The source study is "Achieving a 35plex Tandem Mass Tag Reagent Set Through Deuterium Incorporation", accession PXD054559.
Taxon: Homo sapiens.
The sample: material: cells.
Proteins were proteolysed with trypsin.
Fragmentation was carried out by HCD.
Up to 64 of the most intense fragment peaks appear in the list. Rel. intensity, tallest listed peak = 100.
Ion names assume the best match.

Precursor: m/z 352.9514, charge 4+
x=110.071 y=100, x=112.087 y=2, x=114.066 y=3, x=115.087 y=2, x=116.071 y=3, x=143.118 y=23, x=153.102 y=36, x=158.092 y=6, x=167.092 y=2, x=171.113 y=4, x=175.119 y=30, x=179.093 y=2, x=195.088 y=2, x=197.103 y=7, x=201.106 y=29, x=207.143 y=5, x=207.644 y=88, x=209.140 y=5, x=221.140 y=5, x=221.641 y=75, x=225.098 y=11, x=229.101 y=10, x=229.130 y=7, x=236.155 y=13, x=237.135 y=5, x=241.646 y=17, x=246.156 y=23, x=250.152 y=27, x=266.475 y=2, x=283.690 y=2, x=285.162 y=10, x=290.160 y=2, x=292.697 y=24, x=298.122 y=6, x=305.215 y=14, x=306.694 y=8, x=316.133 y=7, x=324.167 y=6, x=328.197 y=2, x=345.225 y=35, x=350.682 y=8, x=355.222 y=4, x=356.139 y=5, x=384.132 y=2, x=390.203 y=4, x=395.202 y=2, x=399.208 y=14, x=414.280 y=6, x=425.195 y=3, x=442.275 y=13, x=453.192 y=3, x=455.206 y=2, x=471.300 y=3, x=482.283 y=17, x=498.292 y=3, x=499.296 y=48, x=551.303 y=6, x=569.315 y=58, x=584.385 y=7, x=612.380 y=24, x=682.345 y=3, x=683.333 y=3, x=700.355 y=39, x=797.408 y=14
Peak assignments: 175.119 y1 +R, 246.156 y2 +A, 345.225 y3 +V, 482.283 y4 +H, 241.646 y4(2+), 569.315 y5 +S, 285.162 y5(2+), 700.355 y6 +M, 350.682 y6(2+), 797.408 y7 +P, 399.208 y7(2+), 266.475 y7(3+), 442.275 b1 +(+304.21)-H, 221.641 b1(2+), 499.296 b2 +G, 250.152 b2(2+), 612.380 b3 +I, 306.694 b3(2+), 355.222 b4(2+) +P, 158.092 y1-NH3, 229.130 y2-NH3, 328.197 y3-NH3, 551.303 y5-H2O, 682.345 y6-H2O, 683.333 y6-NH3, 390.203 y7-H2O(2+), 414.280 a1, 471.300 a2, 584.385 a3, 143.118 internal GI-CO, 171.113 internal GI, 197.103 internal SH-CO, 201.106 internal PM-CO, 209.140 internal HV-CO, 225.098 internal SH, 229.101 internal PM, 237.135 internal HV, 298.122 internal PMS-H2O, 316.133 internal PMS, 324.167 internal SHV, 356.139 internal MSH, 395.202 internal SHVA, 453.192 internal PMSH, 455.206 internal MSHV, 110.071 imm. H, 112.087 imm. R-NH3, 305.215 whole tag
Likeliest peptide: (+304.21)-HGIPMSHVAR [confident, 99%]
Modifications: a TMTpro tag on the N-terminus
Elemental formula: C55[13C]7H102N18[15N]2O15S
Theoretical neutral mass: 1407.7730 Da
Matched intensity: 79%
Bond coverage: 9 of 9
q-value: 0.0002
Source protein: Low molecular weight phosphotyrosine protein phosphatase (ACP1, P24666)
Organism: Homo sapiens
Measured neutral mass: 1407.776 Da